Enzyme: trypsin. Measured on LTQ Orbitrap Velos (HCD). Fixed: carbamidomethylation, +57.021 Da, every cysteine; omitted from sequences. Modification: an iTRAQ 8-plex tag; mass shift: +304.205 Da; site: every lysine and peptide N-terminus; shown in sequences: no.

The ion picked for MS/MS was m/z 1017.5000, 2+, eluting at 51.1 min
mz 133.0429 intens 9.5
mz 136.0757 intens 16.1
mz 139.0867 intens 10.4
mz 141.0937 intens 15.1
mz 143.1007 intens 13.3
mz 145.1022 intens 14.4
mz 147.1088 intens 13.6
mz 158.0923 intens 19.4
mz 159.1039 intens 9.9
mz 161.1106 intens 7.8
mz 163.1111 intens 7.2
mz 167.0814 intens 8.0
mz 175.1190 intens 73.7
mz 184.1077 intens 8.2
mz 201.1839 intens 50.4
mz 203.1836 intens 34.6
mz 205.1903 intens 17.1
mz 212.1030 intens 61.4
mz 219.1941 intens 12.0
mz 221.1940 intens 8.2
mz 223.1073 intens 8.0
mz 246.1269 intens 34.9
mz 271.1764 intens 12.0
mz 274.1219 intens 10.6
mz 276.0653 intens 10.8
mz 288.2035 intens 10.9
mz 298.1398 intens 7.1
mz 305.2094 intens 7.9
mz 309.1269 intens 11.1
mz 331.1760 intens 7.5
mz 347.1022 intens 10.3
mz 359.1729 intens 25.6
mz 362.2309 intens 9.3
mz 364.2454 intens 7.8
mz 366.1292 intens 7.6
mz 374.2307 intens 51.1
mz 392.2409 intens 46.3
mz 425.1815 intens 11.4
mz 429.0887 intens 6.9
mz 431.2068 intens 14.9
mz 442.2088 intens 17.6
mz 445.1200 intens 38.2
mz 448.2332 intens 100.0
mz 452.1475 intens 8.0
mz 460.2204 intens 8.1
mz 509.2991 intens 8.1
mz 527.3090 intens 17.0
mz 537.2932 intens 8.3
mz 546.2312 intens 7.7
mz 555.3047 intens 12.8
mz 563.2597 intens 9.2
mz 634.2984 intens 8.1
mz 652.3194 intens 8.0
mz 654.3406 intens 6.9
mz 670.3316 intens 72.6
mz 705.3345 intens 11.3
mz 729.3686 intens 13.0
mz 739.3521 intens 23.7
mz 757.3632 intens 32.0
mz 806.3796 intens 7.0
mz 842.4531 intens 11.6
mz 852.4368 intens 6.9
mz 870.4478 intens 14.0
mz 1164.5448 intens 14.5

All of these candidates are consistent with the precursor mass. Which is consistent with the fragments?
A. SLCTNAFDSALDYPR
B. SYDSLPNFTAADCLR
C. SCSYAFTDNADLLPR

Option: B; peptide: SYDSLPNFTAADCLR. Matched b and y fragment ions: 2 for A, 13 for B and 2 for C.

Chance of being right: 0.99
Peaks accounted for: y1 (175.1190), y2 (288.2035), y3 (448.2332), y4 (563.2597), y5 (634.2984), y6 (705.3345), y7 (806.3796), y10 (1164.5448), b1 (392.2409), b2 (555.3047), b3 (670.3316), b4 (757.3632), b5 (870.4478), y1-NH3 (158.0923), y2-NH3 (271.1764), y3-NH3 (431.2068), y4-NH3 (546.2312), b2-H2O (537.2932), b3-H2O (652.3194), b4-H2O (739.3521), b5-H2O (852.4368), a1 (364.2454), a2 (527.3090), a4 (729.3686), a5 (842.4531), int(PN-CO) (184.1077), int(PN) (212.1030), int(CL-CO) (246.1269), int(CL) (274.1219), int(DC) (276.0653), int(ADC) (347.1022), int(PNF) (359.1729), int(YDS) (366.1292), int(PNFT) (460.2204), immonium C(cam) (133.0429), immonium Y (136.0757), whole tag (305.2094)